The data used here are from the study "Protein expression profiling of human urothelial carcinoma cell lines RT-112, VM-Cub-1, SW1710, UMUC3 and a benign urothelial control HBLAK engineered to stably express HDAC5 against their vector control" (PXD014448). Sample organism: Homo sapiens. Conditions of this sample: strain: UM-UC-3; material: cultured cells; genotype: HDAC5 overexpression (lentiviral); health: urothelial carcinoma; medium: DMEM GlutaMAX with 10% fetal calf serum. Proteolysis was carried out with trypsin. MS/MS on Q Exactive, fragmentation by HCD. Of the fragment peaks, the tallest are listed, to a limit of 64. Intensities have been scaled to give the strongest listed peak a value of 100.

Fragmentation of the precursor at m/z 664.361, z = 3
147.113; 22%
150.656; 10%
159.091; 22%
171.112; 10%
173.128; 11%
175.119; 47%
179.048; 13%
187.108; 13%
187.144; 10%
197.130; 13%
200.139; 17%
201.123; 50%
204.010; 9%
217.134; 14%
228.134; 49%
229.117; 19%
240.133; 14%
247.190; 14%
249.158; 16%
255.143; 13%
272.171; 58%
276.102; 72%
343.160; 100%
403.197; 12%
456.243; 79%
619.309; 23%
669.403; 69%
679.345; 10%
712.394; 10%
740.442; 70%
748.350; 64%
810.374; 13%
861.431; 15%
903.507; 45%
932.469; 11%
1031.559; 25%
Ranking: {"(cam)-VADLYELVQYAGNIIPR": "75%"}
Observed mass: 1990.061 Da
Annotation:
147.113; 22% (unassigned)
150.656; 10% (unassigned)
159.091; 22% (unassigned)
171.112; 10% (unassigned)
173.128; 11% (unassigned)
175.119; 47% (y1)
179.048; 13% (unassigned)
187.108; 13% (unassigned)
187.144; 10% (unassigned)
197.130; 13% (unassigned)
200.139; 17% (a2)
201.123; 50% (int(DL-CO))
204.010; 9% (unassigned)
217.134; 14% (unassigned)
228.134; 49% (b2)
229.117; 19% (int(DL))
240.133; 14% (unassigned)
247.190; 14% (unassigned)
249.158; 16% (unassigned)
255.143; 13% (y2-NH3)
272.171; 58% (y2)
276.102; 72% (unassigned)
343.160; 100% (b3)
403.197; 12% (unassigned)
456.243; 79% (b4)
619.309; 23% (b5)
669.403; 69% (y6)
679.345; 10% (unassigned)
712.394; 10% (unassigned)
740.442; 70% (y7)
748.350; 64% (b6)
810.374; 13% (unassigned)
861.431; 15% (b7)
903.507; 45% (y8)
932.469; 11% (unassigned)
1031.559; 25% (y9)